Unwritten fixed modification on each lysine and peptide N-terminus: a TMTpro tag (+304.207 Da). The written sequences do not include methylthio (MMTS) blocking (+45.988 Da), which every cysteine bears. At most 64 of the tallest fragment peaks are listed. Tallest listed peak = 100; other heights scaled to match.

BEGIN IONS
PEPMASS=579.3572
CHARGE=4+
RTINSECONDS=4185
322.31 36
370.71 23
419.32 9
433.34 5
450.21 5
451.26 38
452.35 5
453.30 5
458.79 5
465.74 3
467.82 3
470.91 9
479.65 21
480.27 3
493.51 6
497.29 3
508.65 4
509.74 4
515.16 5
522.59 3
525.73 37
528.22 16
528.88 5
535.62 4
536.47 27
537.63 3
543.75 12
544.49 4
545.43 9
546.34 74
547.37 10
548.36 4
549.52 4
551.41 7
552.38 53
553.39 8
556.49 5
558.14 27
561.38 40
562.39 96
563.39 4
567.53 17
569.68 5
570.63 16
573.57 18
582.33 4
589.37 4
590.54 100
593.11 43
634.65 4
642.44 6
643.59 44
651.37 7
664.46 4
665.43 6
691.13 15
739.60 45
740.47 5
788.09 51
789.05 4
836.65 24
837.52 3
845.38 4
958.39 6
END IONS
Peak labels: 370.71 is b4++ | 419.32 is b5++ | 433.34 is b1+ | 525.73 is y14+++ | 546.34 is b2+ | 547.37 is b2+ 13C | 558.14 is y15+++ | 590.54 is y16+++ | 642.44 is y11++ | 643.59 is b3+ | 691.13 is y12++ | 739.60 is y13++ | 788.09 is y14++
Peptide matches:
  QLPPPPPPIPPPRPLIQR - firm, 99%
Precursor mass error: -0.6 ppm; Explained intensity: 41%; Protein's organism: Homo sapiens

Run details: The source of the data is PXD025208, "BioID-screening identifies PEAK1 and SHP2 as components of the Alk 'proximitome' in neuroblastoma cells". The origin of the sample is Homo sapiens. Streptavidin pull-down of biotinylated proteins, on-bead LysC/trypsin digestion, TMTpro 16-plex labelling, high-pH reversed-phase fractionation into 5 fractions; nanoLC C18 on Orbitrap Fusion Lumos, SPS-MS3 reporter quantitation. The sample: strain: neuroblastoma cell line expressing inducible ALK-BirA*; material: cells; extract: streptavidin pull-down of biotinylated proteins. The proteins were cleaved with trypsin. Data were collected with CID fragmentation on Orbitrap Fusion Lumos. Fragments were measured at unit resolution, so match them within 0.5 m/z.